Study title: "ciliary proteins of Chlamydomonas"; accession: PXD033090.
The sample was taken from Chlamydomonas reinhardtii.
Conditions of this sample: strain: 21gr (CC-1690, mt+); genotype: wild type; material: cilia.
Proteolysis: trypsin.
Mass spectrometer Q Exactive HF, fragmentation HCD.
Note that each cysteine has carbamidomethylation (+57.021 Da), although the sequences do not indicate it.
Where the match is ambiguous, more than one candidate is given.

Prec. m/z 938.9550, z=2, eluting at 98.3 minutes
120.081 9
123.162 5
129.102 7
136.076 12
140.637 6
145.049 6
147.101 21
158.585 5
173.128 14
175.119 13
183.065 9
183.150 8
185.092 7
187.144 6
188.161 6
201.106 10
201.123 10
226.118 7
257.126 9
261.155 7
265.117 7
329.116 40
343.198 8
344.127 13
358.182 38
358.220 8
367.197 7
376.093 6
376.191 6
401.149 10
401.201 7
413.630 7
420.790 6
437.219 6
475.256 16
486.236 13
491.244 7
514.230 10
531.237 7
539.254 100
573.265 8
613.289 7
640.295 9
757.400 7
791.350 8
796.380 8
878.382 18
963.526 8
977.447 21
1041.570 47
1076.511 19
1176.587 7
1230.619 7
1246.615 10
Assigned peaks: 261.155 y2 | 491.244 y4 | 791.350 y7 | 878.382 y8 | 977.447 y9 | 1076.511 y10 | 1246.615 y12 | 201.123 b2 | 129.102 y1-18 | 367.197 b4-18 | 173.128 a2
Putative IDs:
1. SLSPMDGIVVSGENTENK 90%
PTMs: none | Formula: C77H129N21O31S | Intensity explained: 19% | Backbone bonds with an ion: 8 of 17 | Protein: Ion transport domain-containing protein (CHLRE_09g390578v5, A0A2K3DE40) | Residues: 878-895 | Organism: Chlamydomonas reinhardtii | Precursor neutral mass: 1875.895 Da | Order not shown by the fragments: S1-L2, S3-D6, G7-I8, G12-N14, T15-E16, N17-K18